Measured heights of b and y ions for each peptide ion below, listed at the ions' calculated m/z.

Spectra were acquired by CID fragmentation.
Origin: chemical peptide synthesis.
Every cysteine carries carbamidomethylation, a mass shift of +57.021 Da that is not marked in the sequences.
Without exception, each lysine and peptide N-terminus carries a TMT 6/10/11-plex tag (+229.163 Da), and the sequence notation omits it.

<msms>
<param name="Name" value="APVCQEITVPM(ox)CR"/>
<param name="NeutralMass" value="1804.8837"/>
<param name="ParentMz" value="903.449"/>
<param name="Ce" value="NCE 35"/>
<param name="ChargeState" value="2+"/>
<mz>301.207 579.238 779.354 914.460 1027.544 1128.592 1227.661 1505.691</mz>
<abundance>400 1000 200 400 400 400 1000 800</abundance>
<label>"b1" "y4" "y6" "b6" "b7" "b8" "b9" "y12"</label>
</msms>

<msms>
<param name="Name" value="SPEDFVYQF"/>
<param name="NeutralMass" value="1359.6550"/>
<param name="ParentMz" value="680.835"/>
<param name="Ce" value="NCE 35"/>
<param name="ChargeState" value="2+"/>
<mz>294.145 317.202 457.208 543.298 556.277 658.325 703.345 805.393 818.372 904.461 1044.467 1067.525 1195.583</mz>
<abundance>90 10 210 30 40 290 10 120 10 1000 10 290 10</abundance>
<label>"y2" "b1" "y3" "b3" "y4" "b4" "y5" "b5" "y6" "b6" "y8" "b7" "b8"</label>
</msms>

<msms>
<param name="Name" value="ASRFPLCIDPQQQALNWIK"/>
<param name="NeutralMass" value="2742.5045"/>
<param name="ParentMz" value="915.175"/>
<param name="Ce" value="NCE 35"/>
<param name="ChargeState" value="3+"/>
<mz>376.276 451.276 489.360 531.292 544.340 587.834 645.347 675.439 691.409 693.874 727.919 757.903 785.433 788.462 789.482 821.932 841.975 885.962 901.546 902.566 921.990 973.603 978.532 1027.059 1035.044 1061.576 1100.593 1101.662 1128.083 1174.660 1184.625 1222.160 1229.720 1289.687 1454.832 1514.799</mz>
<abundance>100 10 100 40 20 20 1000 110 20 20 30 60 10 20 160 80 10 120 30 80 70 100 130 20 160 10 10 50 110 30 70 20 20 220 350 20</abundance>
<label>"y1" "b6++" "y2" "b7++" "b3" "b8++" "b9++" "y3" "b4" "b10++" "y10++" "b11++" "y11++" "b5" "y4" "b12++" "y12++" "b13++" "b6" "y5" "y13++" "y6" "y14++" "y15++" "b16++" "b7" "y16++" "y7" "b17++" "b8" "b18++" "y18++" "y8" "b9" "y10" "b11"</label>
</msms>

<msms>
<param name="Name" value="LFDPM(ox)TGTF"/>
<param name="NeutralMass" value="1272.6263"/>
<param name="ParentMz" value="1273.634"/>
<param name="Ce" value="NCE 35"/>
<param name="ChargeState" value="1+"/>
<mz>490.323 605.350 669.291 702.402 849.438 931.387 950.485 1007.507 1108.555</mz>
<abundance>60 1000 70 20 30 10 30 40 120</abundance>
<label>"b2" "b3" "y6" "b4" "b5" "y8" "b6" "b7" "b8"</label>
</msms>

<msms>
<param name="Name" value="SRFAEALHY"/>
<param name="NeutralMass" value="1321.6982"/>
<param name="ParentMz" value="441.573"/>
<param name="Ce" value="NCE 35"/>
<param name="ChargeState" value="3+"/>
<mz>182.081 237.155 317.202 319.140 410.729 425.708 432.224 446.248 503.261 571.319 891.489 1004.573</mz>
<abundance>100 20 10 60 80 10 20 140 1000 340 30 40</abundance>
<label>"y1" "b2++" "b1" "y2" "b5++" "y7++" "y3" "b6++" "y4" "b8++" "b6" "b7"</label>
</msms>

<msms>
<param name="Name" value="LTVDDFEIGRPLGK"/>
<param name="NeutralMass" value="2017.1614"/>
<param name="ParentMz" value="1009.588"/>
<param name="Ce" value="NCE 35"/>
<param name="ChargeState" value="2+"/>
<mz>343.254 376.276 433.297 444.302 485.324 543.370 546.381 623.379 643.434 658.397 680.893 688.375 738.406 773.424 787.941 793.443 799.535 821.954 838.464 856.557 920.493 969.641 1049.535 1098.683 1162.619 1219.641 1245.752 1360.779 1375.742 1475.806 1642.900 1675.922</mz>
<abundance>125 156 62 94 94 62 62 438 375 594 625 62 62 750 62 94 94 94 156 250 219 500 312 125 156 62 1000 781 156 250 125 188</abundance>
<label>"b1" "y1" "y2" "b2" "y7++" "b3" "y3" "y9++" "y4" "b4" "y10++" "b10++" "y11++" "b5" "y12++" "b12++" "y5" "b13++" "y13++" "y6" "b6" "y7" "b7" "y8" "b8" "b9" "y9" "y10" "b10" "y11" "b13" "y13"</label>
</msms>

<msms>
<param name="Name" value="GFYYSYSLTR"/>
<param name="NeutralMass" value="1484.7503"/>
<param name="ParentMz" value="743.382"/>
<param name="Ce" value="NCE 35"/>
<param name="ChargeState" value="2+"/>
<mz>276.167 287.192 320.177 363.693 389.251 434.260 476.283 526.756 597.323 600.290 639.346 726.378 760.387 847.419 889.441 1010.482 1052.505 1097.514 1199.573 1210.598 1311.646</mz>
<abundance>70 330 140 10 70 640 160 10 960 20 230 650 970 950 960 660 980 1000 380 410 620</abundance>
<label>"y2" "b1" "y5++" "y6++" "y3" "b2" "y4" "y8++" "b3" "y9++" "y5" "y6" "b4" "b5" "y7" "b6" "y8" "b7" "y9" "b8" "b9"</label>
</msms>